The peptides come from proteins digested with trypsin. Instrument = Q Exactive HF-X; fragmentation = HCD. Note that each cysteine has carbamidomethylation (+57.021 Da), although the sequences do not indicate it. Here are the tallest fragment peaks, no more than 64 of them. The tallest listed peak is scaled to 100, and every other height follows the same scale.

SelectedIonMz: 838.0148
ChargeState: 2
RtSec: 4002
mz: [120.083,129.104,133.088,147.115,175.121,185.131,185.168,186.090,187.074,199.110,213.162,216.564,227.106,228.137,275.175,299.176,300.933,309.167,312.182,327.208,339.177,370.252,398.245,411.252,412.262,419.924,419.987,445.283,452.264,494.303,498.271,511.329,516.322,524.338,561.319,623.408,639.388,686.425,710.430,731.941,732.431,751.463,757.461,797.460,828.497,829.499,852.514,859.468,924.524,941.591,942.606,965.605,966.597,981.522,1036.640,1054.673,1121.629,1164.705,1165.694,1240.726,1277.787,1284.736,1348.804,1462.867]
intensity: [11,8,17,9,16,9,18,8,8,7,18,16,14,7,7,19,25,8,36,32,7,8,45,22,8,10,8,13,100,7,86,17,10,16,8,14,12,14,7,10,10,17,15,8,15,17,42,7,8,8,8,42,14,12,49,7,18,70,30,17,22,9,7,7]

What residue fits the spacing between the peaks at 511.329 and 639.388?
The residue mass of glutamine (Q) is 128.059, which matches the gap of 128.059.

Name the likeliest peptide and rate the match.
VLNALQALTQVLVHR
Est. probability: 99%
Not ruled out: none in contention

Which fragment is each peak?
175.121 [y(1)] | 185.131 [int(AL)] | 185.168 [a(2)] | 186.090 [int(NA)] | 213.162 [b(2)] | 228.137 [int(LN)] | 299.176 [int(LNA)] | 312.182 [y(2)] | 327.208 [b(3)] | 370.252 [a(4)] | 398.245 [b(4)] | 411.252 [y(3)] | 412.262 [int(LNAL)] | 494.303 [b(5)-17] | 511.329 [b(5)] | 524.338 [y(4)] | 623.408 [y(5)] | 639.388 [b(6)] | 710.430 [b(7)] | 731.941 [y(13)^2] | 751.463 [y(6)] | 829.499 [precursor-17^2] | 852.514 [y(7)] | 965.605 [y(8)] | 1036.640 [y(9)] | 1164.705 [y(10)] | 1277.787 [y(11)] | 1462.867 [y(13)]

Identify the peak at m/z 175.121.
m/z: 175.121 | Ion: y(1) | Description: the last residue (R), charge 1+

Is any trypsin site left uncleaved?
No missed sites.

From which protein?
RNA-binding protein KhpB (khpB, A0AAW8REP2, Carnobacterium divergens), residues 142 to 156.

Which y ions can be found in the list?
y1, y2, y3, y4, y5, y6, y7, y8, y9, y10, y11 and y13.